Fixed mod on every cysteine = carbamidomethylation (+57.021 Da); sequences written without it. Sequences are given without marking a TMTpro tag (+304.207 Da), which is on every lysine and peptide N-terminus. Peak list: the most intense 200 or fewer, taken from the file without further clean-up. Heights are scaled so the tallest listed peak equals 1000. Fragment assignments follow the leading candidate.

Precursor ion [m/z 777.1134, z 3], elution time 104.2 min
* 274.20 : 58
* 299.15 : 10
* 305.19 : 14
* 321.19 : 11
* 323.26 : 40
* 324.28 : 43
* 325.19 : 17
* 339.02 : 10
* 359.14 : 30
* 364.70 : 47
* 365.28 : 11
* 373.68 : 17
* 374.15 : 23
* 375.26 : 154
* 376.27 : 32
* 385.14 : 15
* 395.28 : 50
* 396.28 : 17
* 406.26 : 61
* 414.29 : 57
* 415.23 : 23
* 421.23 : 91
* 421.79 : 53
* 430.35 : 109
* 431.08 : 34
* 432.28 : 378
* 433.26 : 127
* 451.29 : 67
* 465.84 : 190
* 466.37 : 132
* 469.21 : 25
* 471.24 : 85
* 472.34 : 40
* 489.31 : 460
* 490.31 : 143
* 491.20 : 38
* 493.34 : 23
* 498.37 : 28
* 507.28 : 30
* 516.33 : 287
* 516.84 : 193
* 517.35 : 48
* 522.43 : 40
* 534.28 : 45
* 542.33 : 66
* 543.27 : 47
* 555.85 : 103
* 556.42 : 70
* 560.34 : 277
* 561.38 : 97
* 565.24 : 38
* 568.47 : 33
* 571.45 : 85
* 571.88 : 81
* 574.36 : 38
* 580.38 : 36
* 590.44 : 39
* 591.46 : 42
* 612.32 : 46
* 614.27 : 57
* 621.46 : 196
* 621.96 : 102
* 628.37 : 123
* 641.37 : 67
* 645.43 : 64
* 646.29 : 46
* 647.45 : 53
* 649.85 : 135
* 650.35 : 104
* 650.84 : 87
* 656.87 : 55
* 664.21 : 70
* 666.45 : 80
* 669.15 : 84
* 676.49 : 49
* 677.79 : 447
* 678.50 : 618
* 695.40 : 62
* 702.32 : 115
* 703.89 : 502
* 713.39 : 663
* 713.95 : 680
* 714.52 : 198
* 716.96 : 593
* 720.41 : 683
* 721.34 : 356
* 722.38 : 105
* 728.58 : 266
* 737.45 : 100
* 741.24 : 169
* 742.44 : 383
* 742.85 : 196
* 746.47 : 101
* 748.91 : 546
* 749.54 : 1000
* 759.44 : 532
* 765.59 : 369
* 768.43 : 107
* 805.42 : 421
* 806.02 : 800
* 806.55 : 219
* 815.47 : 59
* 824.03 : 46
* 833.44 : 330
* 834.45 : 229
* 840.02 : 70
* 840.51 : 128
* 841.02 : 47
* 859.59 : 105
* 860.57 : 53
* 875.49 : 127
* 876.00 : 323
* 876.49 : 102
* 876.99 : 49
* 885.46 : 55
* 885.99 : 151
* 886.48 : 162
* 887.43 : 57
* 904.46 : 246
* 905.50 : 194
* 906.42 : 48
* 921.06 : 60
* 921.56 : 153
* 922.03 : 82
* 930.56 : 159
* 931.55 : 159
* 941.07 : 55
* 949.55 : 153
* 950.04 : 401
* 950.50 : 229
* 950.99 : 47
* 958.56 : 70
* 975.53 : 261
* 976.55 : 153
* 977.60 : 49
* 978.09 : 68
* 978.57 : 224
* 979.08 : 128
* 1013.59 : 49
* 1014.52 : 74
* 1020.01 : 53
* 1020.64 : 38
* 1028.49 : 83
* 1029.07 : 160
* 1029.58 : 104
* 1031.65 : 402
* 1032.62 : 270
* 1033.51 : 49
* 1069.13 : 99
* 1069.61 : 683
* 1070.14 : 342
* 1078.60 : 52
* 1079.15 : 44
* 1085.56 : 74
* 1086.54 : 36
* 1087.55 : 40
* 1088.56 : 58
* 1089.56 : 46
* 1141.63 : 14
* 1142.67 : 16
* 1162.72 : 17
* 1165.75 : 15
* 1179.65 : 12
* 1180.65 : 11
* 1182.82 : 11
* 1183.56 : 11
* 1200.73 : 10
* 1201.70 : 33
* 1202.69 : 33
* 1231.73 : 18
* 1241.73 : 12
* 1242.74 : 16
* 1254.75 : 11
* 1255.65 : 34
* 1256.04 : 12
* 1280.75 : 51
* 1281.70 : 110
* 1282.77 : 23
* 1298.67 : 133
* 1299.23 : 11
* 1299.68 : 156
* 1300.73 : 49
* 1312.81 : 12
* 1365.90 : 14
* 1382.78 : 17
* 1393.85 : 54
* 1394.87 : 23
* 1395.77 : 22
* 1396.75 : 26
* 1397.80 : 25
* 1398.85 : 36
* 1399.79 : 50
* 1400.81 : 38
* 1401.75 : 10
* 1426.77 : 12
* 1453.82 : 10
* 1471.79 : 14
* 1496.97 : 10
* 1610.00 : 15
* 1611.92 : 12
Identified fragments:
y2	274.20
y3	375.26
y3 M+1	376.27
b1	406.26
y4-H2O	414.29
y4	432.28
y4 M+1	433.26
y5	489.31
y5 M+1	490.31
y6-H2O	542.33
y6	560.34
y6 M+1	561.38
b3	574.36
b10++	621.46
b4	645.43
y13++	649.85
b11-H2O++	669.15
b11++	677.79
y7-H2O	702.32
b12++	713.39
y7	720.41
y7 M+1	721.34
b5	746.47
b13++	748.91
b14++	805.42
y8-H2O	815.47
y8	833.44
y8 M+1	834.45
b6	859.59
b6 M+1	860.57
b15++	885.99
y9-H2O	886.48
y9	904.46
b16++	921.06
b7	930.56
b17++	950.04
y10	975.53
y10 M+1	976.55
b18++	978.09
b8-H2O	1013.59
b19++	1029.07
b8	1031.65
b8 M+1	1032.62
b20-H2O++	1069.13
y11	1088.56
y11 M+1	1089.56
y12	1201.70
b10	1241.73
y13-NH3	1281.70
y13-NH3 M+1	1282.77
y13	1298.67
y14	1399.79
y14 M+1	1400.81
b13	1496.97
b14	1610.00
Peptide matches: {"TPAATLATPLLAALCAGGTVR": 0.99}
Mods: only the fixed ones
Chemical formula: C96[13C]7H178N26[15N]2O30S
Theoretical neutral mass: 2328.3160 Da
Precursor mass error: +1.0 ppm
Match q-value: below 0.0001
Source protein: Siderophore biosynthesis non-ribosomal peptide synthetase modules, Bacillibactin synthetase component F (KY5_7451, A0A291QL86)
Residues: 1709-1729
Neutral mass: 2328.318 Da

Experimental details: The sample was sourced from Streptomyces formicae. Experimental condition: material: whole-cell biomass; medium: SFM agar; time: 5 days growth. The protease used was trypsin. Acquisition details: instrument Orbitrap Eclipse, fragmentation CID. Fragment m/z values are accurate only to about 0.5.